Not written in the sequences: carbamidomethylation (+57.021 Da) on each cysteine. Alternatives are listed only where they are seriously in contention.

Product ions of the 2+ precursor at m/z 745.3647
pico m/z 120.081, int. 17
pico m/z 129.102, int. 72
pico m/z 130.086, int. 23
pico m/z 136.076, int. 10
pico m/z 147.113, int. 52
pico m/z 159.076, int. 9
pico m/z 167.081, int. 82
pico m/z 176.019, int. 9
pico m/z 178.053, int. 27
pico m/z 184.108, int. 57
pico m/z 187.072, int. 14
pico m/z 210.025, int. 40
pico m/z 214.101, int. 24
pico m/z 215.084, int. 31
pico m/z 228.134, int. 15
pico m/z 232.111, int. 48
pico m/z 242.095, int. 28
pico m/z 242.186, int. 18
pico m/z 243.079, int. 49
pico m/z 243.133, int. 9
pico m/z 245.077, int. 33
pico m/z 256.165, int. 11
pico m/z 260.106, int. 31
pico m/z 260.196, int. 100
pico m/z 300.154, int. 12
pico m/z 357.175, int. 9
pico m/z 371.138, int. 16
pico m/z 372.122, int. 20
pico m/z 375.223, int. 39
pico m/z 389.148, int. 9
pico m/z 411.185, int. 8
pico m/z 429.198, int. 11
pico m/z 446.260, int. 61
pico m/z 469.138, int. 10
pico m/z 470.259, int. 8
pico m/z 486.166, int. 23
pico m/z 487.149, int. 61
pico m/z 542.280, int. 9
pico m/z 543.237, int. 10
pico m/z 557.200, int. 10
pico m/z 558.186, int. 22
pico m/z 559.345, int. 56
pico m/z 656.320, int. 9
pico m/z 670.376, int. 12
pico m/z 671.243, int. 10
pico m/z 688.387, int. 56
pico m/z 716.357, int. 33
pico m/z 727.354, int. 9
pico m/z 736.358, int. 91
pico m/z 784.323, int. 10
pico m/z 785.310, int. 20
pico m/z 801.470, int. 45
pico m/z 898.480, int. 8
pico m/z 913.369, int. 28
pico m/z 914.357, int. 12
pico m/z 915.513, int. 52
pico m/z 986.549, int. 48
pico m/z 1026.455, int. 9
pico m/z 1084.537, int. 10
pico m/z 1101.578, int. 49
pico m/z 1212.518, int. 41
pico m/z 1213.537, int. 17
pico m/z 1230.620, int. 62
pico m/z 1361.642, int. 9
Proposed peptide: QMEDANLEIADLK
Certainty: confident
Modifications: none
Elemental formula: C62H104N16O24S
Calculated monoisotopic mass: 1488.7130 Da
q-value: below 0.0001
Observed mass: 1488.715 Da
Order not shown by the fragments: Q1-M2
Identified fragments:
y1-H2O: 129.102
y1-NH3: 130.086
y1: 147.113
int. DA-CO: 159.076
int. DA: 187.072
int. NL: 228.134
a2: 232.111
b2-H2O: 242.095
y2-H2O: 242.186
b2-NH3: 243.079
int. LE: 243.133
int. ED: 245.077
b2: 260.106
y2: 260.196
int. IAD: 300.154
int. NLE: 357.175
b3-H2O: 371.138
b3-NH3: 372.122
y3: 375.223
b3: 389.148
int. EIAD: 429.198
y4: 446.260
int. NLEI: 470.259
b4-H2O: 486.166
b4-NH3: 487.149
b5-H2O: 557.200
b5-NH3: 558.186
y5: 559.345
y6-H2O: 670.376
b6-H2O: 671.243
y6: 688.387
p-H2O²⁺: 736.358
b7-H2O: 784.323
b7-NH3: 785.310
y7: 801.470
y8-NH3: 898.480
b8-H2O: 913.369
b8-NH3: 914.357
y8: 915.513
y9: 986.549
b9-H2O: 1026.455
y10: 1101.578
b11-H2O: 1212.518
y11: 1230.620

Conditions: Sample species: Arabidopsis thaliana. The sample: material: seedlings, GFP immunoprecipitate. The protein sample was treated with trypsin for digestion. Tandem mass spectra were obtained on Q Exactive Plus.